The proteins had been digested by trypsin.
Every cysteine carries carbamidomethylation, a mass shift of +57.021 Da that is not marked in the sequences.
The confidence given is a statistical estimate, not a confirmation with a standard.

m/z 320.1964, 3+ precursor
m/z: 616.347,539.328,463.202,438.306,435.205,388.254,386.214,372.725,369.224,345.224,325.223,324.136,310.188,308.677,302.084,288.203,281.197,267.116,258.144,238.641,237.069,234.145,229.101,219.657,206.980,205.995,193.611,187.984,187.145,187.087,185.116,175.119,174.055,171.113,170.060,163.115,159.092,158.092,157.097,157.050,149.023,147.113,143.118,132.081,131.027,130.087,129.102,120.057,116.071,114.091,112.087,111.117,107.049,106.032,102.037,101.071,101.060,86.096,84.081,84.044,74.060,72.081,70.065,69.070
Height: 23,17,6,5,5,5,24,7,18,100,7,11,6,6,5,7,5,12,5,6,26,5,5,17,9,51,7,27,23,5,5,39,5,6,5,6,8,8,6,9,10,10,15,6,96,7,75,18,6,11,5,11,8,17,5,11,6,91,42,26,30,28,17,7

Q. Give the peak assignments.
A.
147.113: y1+
74.060: y1++
388.254: y3+
616.347: y5+
308.677: y5++
372.725: y6++
129.102: y1-H2O+
130.087: y1-NH3+
258.144: y2-NH3+
325.223: b3-H2O+
163.115: b3-H2O++
187.145: a2+
70.065: P immonium
84.044: Q-NH3 immonium
84.081: K-NH3 immonium
86.096: L/I immonium
101.071: Q immonium

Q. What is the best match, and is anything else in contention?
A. TIKPMLQK
Match probability: 0.90

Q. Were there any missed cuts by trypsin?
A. Zero.